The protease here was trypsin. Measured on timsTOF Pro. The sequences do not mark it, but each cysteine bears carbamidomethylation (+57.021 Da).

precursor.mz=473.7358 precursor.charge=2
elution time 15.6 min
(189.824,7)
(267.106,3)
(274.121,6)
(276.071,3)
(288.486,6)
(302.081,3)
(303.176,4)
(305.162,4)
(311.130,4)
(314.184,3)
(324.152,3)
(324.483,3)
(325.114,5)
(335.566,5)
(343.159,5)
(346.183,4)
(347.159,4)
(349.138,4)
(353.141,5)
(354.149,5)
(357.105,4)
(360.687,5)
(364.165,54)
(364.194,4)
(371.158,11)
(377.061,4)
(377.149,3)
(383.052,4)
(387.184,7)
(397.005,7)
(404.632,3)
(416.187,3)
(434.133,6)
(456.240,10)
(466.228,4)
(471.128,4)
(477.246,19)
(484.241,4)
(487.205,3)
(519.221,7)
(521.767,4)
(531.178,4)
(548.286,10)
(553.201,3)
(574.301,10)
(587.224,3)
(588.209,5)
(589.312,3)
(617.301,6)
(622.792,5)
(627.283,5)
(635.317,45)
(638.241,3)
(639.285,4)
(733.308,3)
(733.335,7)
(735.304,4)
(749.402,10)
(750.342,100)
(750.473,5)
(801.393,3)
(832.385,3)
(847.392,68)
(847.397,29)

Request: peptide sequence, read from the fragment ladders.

The precursor has m/z 473.7358 and charge 2+, which gives a neutral mass of 945.457 Da.

The y ions, taken from the C-terminus, build up from water plus a proton (19.018):
y? 364.165: +345.147 = unidentified residues
y? 477.246: +113.081 = L/I
y? 548.286: +71.040 = A
y? 635.317: +87.031 = S
y? 750.342: +115.025 = D
y? 847.397: +97.055 = P
What is left from the last y ion to MH+: 99.07 = V

Result: VPDSAL<345.147>, incomplete where a mass is shown. Leu and Ile weigh the same, so both are written L.

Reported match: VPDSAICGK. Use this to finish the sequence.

C[+57.0215]GK weighs 345.147, for the gap of 345.147.
The peptide's calculated mass is 945.459 Da.

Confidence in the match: firm, 99%
Matched peaks:
274.121,int(IC)
364.165,y3
371.158,int(PDSA)
477.246,y4
484.241,int(PDSAI)
548.286,y5
617.301,y6-H2O
635.317,y6
750.342,y7
847.397,y8